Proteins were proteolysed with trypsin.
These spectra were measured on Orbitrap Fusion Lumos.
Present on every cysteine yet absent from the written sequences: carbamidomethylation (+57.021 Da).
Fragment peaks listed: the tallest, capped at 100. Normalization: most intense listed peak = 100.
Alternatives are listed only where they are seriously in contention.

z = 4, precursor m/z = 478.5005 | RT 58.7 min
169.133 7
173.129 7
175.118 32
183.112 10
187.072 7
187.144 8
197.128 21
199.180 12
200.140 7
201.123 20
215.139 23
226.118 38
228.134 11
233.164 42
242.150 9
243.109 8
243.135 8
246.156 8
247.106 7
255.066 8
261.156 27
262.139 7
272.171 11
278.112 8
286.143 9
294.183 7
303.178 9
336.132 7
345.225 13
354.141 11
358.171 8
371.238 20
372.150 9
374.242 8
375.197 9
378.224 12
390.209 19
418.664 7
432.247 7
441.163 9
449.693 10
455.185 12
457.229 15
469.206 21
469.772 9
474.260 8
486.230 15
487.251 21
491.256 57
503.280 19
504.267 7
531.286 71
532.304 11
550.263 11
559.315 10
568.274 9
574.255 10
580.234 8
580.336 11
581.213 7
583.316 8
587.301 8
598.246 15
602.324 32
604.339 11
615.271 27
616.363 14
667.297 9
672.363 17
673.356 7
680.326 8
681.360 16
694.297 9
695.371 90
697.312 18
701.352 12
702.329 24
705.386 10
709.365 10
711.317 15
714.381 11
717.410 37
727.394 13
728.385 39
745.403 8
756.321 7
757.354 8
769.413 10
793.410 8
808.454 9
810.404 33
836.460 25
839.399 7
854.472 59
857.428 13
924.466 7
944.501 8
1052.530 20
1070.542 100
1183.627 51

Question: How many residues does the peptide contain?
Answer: Length: 16 residues.

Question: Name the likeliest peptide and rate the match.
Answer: DKNQELISEHTIEINK (99%)

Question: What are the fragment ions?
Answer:
ion	m/z
b2-18	226.118
y4-18^2+	243.135
y2	261.156
int. SEH	354.141
b3	358.171
int. NQE	372.150
y3	374.242
int. SEHT	455.185
b4-17	469.206
b4	486.230
y4	503.280
y10-18^2+	583.316
b5-17	598.246
b5	615.271
y5	616.363
y6	717.410
y7-18	836.460
y7	854.472
y9-18	1052.530
y9	1070.542
y10	1183.627

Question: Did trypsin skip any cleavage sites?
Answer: 1 found, after K2.

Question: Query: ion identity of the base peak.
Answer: The peak at m/z 1070.542 comes from y9, that is, the last 9 residues (SEHTIEINK), charge 1+.

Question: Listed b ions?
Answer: b3, b4 and b5.